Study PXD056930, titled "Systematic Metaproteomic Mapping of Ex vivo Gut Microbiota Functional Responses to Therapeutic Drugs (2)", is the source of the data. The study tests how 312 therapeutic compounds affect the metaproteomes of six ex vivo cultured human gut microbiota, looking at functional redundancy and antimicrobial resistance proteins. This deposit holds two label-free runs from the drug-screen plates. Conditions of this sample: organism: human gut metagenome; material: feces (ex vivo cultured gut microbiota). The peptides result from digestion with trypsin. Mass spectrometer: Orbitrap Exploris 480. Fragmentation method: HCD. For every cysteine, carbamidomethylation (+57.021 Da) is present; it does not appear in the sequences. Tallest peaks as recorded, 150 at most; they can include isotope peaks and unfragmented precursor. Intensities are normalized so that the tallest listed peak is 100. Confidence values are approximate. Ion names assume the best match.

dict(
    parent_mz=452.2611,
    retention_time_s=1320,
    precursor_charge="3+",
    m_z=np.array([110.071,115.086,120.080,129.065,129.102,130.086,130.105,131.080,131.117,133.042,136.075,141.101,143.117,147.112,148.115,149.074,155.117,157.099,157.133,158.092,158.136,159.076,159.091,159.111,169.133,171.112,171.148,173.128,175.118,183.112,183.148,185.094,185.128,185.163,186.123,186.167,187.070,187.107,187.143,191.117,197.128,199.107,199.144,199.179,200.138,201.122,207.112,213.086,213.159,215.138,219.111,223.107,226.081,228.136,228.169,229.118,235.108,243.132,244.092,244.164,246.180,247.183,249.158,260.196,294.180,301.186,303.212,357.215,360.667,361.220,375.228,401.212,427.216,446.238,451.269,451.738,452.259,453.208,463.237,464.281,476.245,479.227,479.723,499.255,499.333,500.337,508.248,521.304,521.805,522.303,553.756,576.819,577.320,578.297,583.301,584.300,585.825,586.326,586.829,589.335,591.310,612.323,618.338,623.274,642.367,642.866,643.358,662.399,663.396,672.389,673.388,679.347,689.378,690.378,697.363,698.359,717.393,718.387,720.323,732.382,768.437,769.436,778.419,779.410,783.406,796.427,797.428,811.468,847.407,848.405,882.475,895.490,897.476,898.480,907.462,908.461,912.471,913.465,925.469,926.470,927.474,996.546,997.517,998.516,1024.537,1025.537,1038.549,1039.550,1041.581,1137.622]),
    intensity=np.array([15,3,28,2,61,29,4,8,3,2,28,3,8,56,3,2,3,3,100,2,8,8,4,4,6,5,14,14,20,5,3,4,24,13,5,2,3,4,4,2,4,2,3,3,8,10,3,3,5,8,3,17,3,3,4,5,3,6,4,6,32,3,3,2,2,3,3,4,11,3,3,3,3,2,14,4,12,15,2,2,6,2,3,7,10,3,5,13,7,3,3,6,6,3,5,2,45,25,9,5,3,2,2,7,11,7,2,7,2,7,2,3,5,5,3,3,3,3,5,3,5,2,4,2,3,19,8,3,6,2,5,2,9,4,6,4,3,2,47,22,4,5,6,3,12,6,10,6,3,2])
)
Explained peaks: a2 = 157.133, y1-H2O = 129.102, y1 = 147.112, y10(2+) = 585.825, y2 = 246.180, y1-NH3 = 130.086, y10(2+) 13C = 586.326, b2 = 185.128, y9(2+) = 521.304, prec(3+) = 452.259, y11(2+) = 642.367, y10(2+) 13C2 = 586.829, a2 13C = 158.136, y9(2+) 13C = 521.805, y11(2+) 13C = 642.866, y6 = 672.389, y10-H2O(2+) = 576.819, y10-H2O(2+) 13C = 577.320, y2-H2O = 228.169, y3-H2O = 357.215, y1-H2O 13C = 130.105, int(PTVE) = 427.216, y2 13C = 247.183, y7-NH3 = 811.468, y1 13C = 148.115, y9(2+) 13C2 = 522.303, y6 13C = 673.388, y8(2+) = 464.281
What it could be:
1) ALENVRPTVEVK (confidence 0.99)
Elemental formula: C59H103N17O19
Theoretical neutral mass: 1353.7616 Da
Precursor mass error: -0.1 ppm
Intensity explained: 40%
Precursor neutral mass: 1353.761 Da
Specificity: one end was not made by the enzyme